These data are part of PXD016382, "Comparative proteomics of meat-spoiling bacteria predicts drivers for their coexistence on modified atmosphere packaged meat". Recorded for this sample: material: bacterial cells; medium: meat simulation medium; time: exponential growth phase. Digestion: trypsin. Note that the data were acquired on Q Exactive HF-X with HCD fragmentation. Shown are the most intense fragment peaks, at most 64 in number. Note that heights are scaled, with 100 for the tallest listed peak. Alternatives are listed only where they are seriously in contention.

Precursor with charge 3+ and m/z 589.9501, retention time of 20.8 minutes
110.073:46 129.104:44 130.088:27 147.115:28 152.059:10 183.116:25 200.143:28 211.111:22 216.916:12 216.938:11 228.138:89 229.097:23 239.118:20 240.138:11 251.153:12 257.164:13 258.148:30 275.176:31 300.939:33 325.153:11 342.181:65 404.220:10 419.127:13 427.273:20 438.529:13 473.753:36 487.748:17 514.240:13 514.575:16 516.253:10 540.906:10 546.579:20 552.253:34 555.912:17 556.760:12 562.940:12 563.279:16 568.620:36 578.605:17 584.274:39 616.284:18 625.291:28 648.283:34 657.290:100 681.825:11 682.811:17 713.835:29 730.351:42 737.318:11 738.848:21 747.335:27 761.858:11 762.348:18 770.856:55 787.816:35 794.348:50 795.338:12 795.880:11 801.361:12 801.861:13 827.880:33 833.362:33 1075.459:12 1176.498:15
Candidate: LNNIHTSGHGGM(ox)EEQK (high)
Theoretical neutral mass: 1766.8006 Da | Error: +15.7 ppm | Explained intensity: 72% | Backbone bonds with an ion: 11 of 15 | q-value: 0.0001 | Source protein: Ribonuclease J (rnjA, A0A1D2KE14) | Residues: 360-375 | Organism: Brochothrix thermosphacta | Measured neutral mass: 1766.828 Da
Assigned peaks: y1 = 147.115 | y2 = 275.176 | y3 = 404.220 | y6 = 737.318 | y7 = 794.348 | y10 = 1075.459 | y11 = 1176.498 | y12 2+ = 657.290 | y13 2+ = 713.835 | y14 2+ = 770.856 | y14 3+ = 514.240 | y15 2+ = 827.880 | y15 3+ = 552.253 | b2 = 228.138 | b3 = 342.181 | b9 2+ = 487.748 | b10 2+ = 516.253 | b13 2+ = 682.811 | b14 2+ = 747.335 | y1-H2O = 129.104 | y1-NH3 = 130.088 | y2-H2O = 257.164 | y2-NH3 = 258.148 | y7-CH4SO = 730.351 | y12-CH4SO 2+ = 625.291 | y12-H2O 2+ = 648.283 | y14-H2O 2+ = 761.858 | y14-NH3 2+ = 762.348 | y15-CH4SO 2+ = 795.880 | b2-NH3 = 211.111 | b3-NH3 = 325.153 | a2 = 200.143 | precursor-CH4SO 3+ = 568.620 | precursor-NH3 3+ = 584.274 | internal NN = 229.097 | internal HT = 239.118 | internal IH = 251.153 | imm. H = 110.073 | y14 3+ 13C = 514.575